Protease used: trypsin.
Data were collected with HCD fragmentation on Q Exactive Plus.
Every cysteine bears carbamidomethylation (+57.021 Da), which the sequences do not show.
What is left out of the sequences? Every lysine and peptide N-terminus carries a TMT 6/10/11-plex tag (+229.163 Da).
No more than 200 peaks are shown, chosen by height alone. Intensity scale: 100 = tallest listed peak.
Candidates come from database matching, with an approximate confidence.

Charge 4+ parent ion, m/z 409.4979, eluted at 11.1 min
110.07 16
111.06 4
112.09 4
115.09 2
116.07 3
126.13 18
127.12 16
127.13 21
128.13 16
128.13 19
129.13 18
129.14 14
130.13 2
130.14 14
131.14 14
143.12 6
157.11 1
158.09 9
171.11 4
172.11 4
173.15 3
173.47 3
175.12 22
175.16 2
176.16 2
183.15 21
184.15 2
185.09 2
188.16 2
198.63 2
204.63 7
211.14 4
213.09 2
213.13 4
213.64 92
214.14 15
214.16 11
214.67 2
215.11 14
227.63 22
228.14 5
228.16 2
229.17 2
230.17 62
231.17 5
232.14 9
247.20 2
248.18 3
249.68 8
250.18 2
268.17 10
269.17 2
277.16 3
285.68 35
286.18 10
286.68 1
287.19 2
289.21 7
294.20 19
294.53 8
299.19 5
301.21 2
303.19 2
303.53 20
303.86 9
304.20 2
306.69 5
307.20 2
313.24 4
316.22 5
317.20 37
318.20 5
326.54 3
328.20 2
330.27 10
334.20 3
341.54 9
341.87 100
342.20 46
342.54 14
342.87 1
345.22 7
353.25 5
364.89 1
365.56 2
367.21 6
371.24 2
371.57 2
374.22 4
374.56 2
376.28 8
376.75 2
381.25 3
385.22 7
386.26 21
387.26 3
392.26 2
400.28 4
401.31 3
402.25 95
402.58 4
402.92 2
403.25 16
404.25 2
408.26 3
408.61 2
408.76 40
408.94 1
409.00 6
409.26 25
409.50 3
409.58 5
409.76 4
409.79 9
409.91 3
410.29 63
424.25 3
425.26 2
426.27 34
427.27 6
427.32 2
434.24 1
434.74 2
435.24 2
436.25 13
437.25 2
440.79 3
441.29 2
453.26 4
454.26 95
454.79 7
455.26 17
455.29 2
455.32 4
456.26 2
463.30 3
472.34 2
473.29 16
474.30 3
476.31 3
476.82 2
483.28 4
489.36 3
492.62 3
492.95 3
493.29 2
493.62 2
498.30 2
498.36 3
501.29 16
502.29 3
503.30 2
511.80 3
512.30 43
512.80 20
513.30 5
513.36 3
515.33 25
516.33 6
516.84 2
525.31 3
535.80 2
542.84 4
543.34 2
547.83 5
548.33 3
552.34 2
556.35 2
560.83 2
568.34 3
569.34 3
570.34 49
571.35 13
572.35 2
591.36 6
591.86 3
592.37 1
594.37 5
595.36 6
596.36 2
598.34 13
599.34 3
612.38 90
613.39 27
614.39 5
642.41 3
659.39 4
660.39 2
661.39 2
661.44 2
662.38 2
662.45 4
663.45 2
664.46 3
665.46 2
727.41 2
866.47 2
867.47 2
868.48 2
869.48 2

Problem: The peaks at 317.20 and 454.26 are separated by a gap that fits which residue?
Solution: Measured gap 137.06 versus residue mass 137.06: a match to histidine (H).

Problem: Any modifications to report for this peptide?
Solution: No reportable modification.

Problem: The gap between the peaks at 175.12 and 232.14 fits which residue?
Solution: The gap is 57.02, which matches glycine (G), residue mass 57.02.

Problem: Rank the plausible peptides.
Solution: SHPKDPIGIGR (99%)

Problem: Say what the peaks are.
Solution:
341.87,b5+++
402.25,y4
454.26,b2
612.38,y6
230.17,cleaved tag
570.34,internal-PKD
342.20,b5+++ iso1
512.30,b5++
317.20,b1
426.27,a2
613.39,y6 iso1
515.33,y5
227.63,b2++
175.12,y1
127.13,reporter ion
183.15,internal-PI-CO
303.53,b4+++
512.80,b5++ iso1
128.13,reporter ion
126.13,reporter ion
129.13,reporter ion
455.26,b2 iso1
128.13,reporter ion
403.25,y4 iso1
110.07,imm. H
473.29,internal-KD
127.12,reporter ion
215.11,y2-NH3
131.14,reporter ion
129.14,reporter ion
342.54,b5+++ iso2
130.14,reporter ion
436.25,b2-H2O
571.35,internal-PKD iso1
268.17,internal-PIG
232.14,y2
158.09,y1-NH3
303.86,b4+++ iso1
385.22,y4-NH3
454.79,b4++
345.22,y3
289.21,a1
143.12,internal-IG-CO
595.36,y6-NH3
427.27,a2 iso1
516.33,y5 iso1
591.36,y9++
228.14,internal-GIG
513.30,b5++ iso2
614.39,y6 iso2
306.69,y6++
318.20,b1 iso1
231.17,cleaved tag iso1
211.14,internal-PI
542.84,y8++
374.22,b6+++
171.11,internal-IG
112.09,imm. R-NH3
591.86,y9++ iso1
381.25,internal-PIGI
474.30,internal-KD iso1
409.50,parent++++
727.41,y7
328.20,y3-NH3
184.15,internal-PI-CO iso1
543.34,y8++ iso1
374.56,b6+++ iso1
437.25,b2-H2O iso1
185.09,internal-DP-CO
456.26,b2 iso2
130.13,reporter ion
560.83,b6++
213.09,internal-DP
498.30,y5-NH3
404.25,y4 iso2
596.36,y6-NH3 iso1
455.29,b4++ iso1
307.20,y6++ iso1
269.17,internal-PIG iso1
572.35,internal-PKD iso2
304.20,b4+++ iso2
157.11,y1-H2O
592.37,y9++ iso2
342.87,b5+++ iso3

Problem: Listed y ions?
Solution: y1, y2, y3, y4, y5, y6, y7, y8 and y9.

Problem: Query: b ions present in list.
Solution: b1, b2, b4, b5 and b6.

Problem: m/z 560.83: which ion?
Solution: The signal at m/z 560.83 is annotated b6++: the first 6 residues (SHPKDP), charge 2+.